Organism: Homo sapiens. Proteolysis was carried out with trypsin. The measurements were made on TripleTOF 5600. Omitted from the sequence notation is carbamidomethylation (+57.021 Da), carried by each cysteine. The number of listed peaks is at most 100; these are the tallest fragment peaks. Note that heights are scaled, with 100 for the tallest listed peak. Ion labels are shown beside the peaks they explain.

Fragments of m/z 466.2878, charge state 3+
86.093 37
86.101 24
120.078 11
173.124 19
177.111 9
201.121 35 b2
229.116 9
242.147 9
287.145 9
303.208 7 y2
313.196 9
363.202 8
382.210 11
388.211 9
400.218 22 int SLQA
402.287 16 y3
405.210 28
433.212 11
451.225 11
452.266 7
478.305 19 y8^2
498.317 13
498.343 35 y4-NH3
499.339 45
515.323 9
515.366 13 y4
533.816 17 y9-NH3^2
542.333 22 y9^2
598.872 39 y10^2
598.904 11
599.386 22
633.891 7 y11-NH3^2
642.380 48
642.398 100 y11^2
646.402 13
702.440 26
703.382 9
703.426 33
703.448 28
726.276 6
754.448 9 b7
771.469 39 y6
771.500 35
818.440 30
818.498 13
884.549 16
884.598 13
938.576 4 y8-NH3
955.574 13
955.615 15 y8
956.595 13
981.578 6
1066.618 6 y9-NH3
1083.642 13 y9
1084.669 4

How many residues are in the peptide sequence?
12 residues in total.

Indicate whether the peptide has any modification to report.
No, nothing to report.

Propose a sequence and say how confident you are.
- ISLQAIQQLVRK [99%]

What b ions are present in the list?
b2 and b7.

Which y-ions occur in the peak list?
y2, y3, y4, y6, y8, y9, y10 and y11.

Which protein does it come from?
Nuclear pore complex protein Nup155 (NUP155, O75694), residues 776 to 787.